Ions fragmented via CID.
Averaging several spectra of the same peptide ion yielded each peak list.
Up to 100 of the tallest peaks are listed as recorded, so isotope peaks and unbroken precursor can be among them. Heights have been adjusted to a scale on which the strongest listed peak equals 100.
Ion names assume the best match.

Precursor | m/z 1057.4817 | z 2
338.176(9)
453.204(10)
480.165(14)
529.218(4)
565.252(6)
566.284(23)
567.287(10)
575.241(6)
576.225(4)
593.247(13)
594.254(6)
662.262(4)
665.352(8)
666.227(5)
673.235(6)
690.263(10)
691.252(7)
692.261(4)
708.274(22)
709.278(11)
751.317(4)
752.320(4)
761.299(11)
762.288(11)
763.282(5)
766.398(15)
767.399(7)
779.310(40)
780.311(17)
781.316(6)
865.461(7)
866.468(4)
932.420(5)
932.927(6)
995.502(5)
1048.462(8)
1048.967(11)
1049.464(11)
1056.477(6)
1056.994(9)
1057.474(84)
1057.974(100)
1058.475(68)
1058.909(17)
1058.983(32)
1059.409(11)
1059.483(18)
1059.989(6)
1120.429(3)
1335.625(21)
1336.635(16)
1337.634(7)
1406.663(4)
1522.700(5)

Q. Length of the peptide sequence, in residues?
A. A total of 18 residues.

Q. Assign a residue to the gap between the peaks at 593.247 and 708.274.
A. Measured gap 115.027 versus residue mass 115.027: a match to aspartate (D).

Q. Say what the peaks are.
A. y2 338.176; y3 453.204; y4 566.284; y5 665.352; y6 766.398; y7 865.461; y11 1335.625; y12 1406.663; y16++ 932.420; b4 480.165; b5 593.247; b6 708.274; b7 779.310; b10 1120.429; b5-H2O 575.241; b5-NH3 576.225; b6-H2O 690.263; b6-NH3 691.252; b7-H2O 761.299; b7-NH3 762.288; a5 565.252; a7 751.317; parent-H2O++ 1048.462; parent++ 1057.474; y4 isotope 567.287; b5 isotope 594.254; b6-NH3 isotope 692.261; b6 isotope 709.278; b7-NH3 isotope 763.282; y6 isotope 767.399; b7 isotope 780.311; b7 2nd isotope 781.316; y7 isotope 866.468; y16++ isotope 932.927; parent-H2O++ isotope 1048.967; parent-H2O++ 2nd isotope 1049.464; parent++ isotope 1057.974; parent++ 2nd isotope 1058.475; parent++ 3rd isotope 1058.983; y11 isotope 1336.635; y11 2nd isotope 1337.634

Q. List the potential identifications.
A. SYNDLDAPDEEVTVLDYR (99%)

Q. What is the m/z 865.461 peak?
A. m/z 865.461 is assigned as y7, that is, the last 7 residues (VTVLDYR), charge 1+.